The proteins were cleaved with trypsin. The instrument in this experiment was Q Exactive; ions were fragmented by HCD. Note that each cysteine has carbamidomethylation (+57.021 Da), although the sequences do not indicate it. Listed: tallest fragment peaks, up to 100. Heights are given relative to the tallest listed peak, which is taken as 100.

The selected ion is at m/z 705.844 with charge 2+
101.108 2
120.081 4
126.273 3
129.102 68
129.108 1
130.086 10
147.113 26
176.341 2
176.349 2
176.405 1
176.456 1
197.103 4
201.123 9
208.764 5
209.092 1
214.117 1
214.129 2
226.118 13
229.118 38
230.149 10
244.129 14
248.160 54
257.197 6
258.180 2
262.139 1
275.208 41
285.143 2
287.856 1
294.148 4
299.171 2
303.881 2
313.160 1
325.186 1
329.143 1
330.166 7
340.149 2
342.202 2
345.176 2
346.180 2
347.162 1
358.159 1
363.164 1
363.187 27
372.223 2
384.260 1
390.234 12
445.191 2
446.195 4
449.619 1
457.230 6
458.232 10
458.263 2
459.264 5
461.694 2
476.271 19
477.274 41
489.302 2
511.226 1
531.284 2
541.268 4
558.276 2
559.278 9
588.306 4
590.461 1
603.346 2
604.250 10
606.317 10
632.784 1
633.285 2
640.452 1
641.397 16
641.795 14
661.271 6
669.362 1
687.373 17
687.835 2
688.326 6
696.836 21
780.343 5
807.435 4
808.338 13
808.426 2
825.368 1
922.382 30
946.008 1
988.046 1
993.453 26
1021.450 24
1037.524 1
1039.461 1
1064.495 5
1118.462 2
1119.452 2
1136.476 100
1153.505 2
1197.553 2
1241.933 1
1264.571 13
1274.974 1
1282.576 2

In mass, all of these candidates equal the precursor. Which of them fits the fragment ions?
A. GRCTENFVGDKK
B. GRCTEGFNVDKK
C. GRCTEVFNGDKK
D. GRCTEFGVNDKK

B. Matches (b and y ions) = 13 for A, 19 for B, 13 for C and 15 for D.

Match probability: 99%
Fragment ions: b10 = 1136.476 | y1-18 = 129.102 | y2 = 275.208 | b8 = 922.382 | a9 = 993.453 | y1 = 147.113 | b9 = 1021.450 | precursor-18^2 = 696.836 | b11 = 1264.571 | b7 = 808.338 | y3 = 390.234 | b5 = 604.250 | y1-17 = 130.086 | y2-18 = 257.197 | b6 = 661.271 | a7 = 780.343 | y7 = 807.435 | imm F = 120.081 | b2-17 = 197.103 | b2 = 214.129 | y4 = 489.302 | y10 = 1197.553 | b10-17 = 1119.452 | y2-17 = 258.180 | y5 = 603.346 | y3-18 = 372.223 | b11^2 isotope = 633.285 | b8^2 = 461.694 | b10-18 = 1118.462 | imm K = 101.108 | b9^2 = 511.226 | internal NVD = 329.143 | y9 = 1037.524 | b11^2 = 632.784